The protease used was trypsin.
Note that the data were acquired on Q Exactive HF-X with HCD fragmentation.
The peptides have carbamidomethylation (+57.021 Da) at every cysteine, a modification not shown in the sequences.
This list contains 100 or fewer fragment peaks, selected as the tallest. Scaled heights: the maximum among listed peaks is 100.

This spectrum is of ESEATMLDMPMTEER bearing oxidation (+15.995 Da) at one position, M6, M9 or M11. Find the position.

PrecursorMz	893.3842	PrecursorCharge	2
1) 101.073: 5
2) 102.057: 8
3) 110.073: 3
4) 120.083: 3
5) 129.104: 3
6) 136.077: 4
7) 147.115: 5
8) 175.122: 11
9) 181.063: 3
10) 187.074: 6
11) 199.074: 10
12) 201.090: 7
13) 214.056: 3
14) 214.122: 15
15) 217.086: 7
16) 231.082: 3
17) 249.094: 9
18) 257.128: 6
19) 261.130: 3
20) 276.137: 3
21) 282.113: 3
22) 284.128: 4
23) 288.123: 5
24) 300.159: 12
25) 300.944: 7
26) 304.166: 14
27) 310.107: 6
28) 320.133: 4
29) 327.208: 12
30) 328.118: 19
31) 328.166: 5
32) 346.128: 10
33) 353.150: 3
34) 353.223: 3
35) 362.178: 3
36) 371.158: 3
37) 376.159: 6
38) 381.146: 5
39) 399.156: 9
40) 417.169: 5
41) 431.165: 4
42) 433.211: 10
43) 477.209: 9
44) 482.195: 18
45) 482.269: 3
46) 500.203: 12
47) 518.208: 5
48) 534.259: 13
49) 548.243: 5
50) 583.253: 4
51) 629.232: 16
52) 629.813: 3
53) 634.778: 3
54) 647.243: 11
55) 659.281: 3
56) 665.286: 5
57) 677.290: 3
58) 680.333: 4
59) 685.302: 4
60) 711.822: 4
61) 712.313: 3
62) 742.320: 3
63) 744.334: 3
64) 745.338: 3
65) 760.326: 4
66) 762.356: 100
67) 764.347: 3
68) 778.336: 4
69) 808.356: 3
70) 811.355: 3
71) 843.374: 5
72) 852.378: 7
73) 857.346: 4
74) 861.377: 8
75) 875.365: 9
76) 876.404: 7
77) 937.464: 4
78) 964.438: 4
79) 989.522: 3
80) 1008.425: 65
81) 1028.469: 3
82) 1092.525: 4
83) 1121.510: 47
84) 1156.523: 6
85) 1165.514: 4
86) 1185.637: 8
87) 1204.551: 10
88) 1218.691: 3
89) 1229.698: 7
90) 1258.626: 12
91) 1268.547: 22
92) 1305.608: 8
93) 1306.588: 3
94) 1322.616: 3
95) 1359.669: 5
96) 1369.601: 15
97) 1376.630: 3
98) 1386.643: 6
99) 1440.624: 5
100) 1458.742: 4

The modification is on M6: ESEATM[+15.9949]LDMPMTEER. Looking at b7 at 778.336, y8 at 1008.425 and y9 at 1121.510, the match is with M6, not with M9. The ion evidence from y6 at 762.356, y8 at 1008.425 and y9 at 1121.510 matches a modified M6 and not a modification on M11.

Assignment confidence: 99%
Identified fragments:
ion	m/z
y6	762.356
y8	1008.425
y9	1121.510
y10	1268.547
b3-H2O	328.118
y11	1369.601
y2	304.166
y4	534.259
b5-H2O	500.203
y1	175.122
b6-H2O	647.243
b3	346.128
b2-H2O	199.074
y3	433.211
y10-CH4SO	1204.551
b8-H2O	875.365
int(TM[+15.9949])	249.094
b4-H2O	399.156
int(TM[+15.9949]LD)	477.209
a1	102.057
precursor-CH4SO^2	861.377
int(EA)	201.090
b2	217.086
int(M[+15.9949]LD)	376.159
b4	417.169
int(SEA)	288.123
y12	1440.624
b7-H2O	760.326
y11^2	685.302
int(ATM[+15.9949])	320.133
b7	778.336
y12-H2O^2	711.822
int(TM[+15.9949]-H2O)	231.082
int(TM[+15.9949]L)	362.178
y10^2	634.778
int(M[+15.9949]L)	261.130
y12-CH4SO	1376.630
y12-NH3^2	712.313